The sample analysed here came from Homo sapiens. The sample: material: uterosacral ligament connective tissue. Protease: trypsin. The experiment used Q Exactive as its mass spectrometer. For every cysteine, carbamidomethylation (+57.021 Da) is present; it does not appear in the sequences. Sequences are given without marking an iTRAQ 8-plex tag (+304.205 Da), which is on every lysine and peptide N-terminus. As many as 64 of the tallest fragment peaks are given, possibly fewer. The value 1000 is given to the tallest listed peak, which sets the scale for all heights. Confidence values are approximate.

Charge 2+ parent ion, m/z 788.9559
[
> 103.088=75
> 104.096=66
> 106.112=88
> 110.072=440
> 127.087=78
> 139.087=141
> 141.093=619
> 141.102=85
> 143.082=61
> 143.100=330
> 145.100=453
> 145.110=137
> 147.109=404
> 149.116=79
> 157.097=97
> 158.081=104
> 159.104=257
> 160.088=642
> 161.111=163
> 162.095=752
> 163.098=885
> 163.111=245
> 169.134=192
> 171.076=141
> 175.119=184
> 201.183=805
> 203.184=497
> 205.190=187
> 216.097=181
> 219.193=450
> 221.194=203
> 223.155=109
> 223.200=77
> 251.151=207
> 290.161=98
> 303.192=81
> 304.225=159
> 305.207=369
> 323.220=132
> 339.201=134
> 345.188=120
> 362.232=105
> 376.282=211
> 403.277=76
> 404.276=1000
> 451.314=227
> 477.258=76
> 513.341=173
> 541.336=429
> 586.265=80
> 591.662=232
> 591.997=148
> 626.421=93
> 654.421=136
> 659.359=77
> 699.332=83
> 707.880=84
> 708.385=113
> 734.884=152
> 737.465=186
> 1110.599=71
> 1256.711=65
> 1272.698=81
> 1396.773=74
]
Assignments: -
Putative peptide: not identified
Precursor neutral mass: 1575.897 Da